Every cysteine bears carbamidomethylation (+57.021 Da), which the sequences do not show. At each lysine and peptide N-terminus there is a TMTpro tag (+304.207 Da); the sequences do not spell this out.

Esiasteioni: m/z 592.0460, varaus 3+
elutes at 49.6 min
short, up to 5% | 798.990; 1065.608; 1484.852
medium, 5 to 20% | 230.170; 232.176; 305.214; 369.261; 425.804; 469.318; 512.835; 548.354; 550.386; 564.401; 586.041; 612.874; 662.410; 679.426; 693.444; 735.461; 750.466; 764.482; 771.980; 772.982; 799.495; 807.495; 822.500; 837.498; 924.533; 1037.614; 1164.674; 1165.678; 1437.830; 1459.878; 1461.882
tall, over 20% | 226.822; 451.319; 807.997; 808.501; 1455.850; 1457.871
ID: KLSSAEVK, 0.99
Mods: only the fixed ones; Elemental formula: C61[13C]21H143N13[15N]6O22; Share of listed intensity explained: 27%; Cleavages seen: 7 of 7; Protein: OmpA-like domain-containing protein (Bd2244, Q6MKY2); Location: 98-105; Precursor neutral mass: 1773.116 Da; Order not shown by the fragments: none
Fragment assignments: {"305.214": "whole tag", "369.261": "b1(2+)", "425.804": "b2(2+)", "451.319": "y1", "469.318": "b3(2+)", "512.835": "b4(2+)", "548.354": "b5(2+)", "550.386": "y2", "586.041": "precursor-H2O(3+)", "612.874": "b6(2+)", "662.410": "b7(2+)", "679.426": "y3", "750.466": "y4", "837.498": "y5", "924.533": "y6", "1037.614": "y7"}

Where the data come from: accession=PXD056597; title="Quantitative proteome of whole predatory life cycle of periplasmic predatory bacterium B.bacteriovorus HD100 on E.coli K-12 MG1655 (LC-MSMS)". Species of origin: Bdellovibrio bacteriovorus HD100. Experimental condition: strain: HD100 and K-12 MG1655; material: cell pellet; genotype: wild type; medium: Ca/HEPES buffer. The digesting enzyme was trypsin. MS used: Orbitrap Fusion Lumos.